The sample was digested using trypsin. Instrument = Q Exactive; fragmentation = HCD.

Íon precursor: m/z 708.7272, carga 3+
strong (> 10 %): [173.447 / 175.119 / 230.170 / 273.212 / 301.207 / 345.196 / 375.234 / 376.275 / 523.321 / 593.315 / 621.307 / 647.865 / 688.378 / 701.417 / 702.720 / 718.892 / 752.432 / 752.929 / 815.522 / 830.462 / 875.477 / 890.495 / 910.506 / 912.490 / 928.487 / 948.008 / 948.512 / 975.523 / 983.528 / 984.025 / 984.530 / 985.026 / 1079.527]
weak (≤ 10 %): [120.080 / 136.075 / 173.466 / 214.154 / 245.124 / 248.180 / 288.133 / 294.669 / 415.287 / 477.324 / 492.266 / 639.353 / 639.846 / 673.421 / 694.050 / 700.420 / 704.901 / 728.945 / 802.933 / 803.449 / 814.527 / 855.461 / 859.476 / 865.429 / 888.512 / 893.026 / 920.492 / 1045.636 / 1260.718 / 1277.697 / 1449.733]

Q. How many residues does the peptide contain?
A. The peptide has 14 residues.

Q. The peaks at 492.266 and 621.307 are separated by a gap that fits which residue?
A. A residue mass of 129.043, that of glutamate (E), matches the observed gap of 129.041.

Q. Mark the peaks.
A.
230.170,cleaved tag
523.321,y7 2+
621.307,b3
175.119,y1
1079.527,b7
752.929,y11 2+ isotope
752.432,y11 2+
718.892,b8 2+
688.378,y6
975.523,b13 2+
345.196,b1
890.495,y13 2+
593.315,a3
702.720,precursor-H2O 3+
492.266,b2
802.933,b10 2+
865.429,b5
120.080,imm F
859.476,b11 2+
1045.636,y7

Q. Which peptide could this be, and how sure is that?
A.
1) [+229.1629]-DFEPFVDK[+229.1629]PALTMR, probability 0.90

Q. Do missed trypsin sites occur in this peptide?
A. None present.

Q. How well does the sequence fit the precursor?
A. Theoretical m/z = 708.7236, thus error = +5.0 ppm.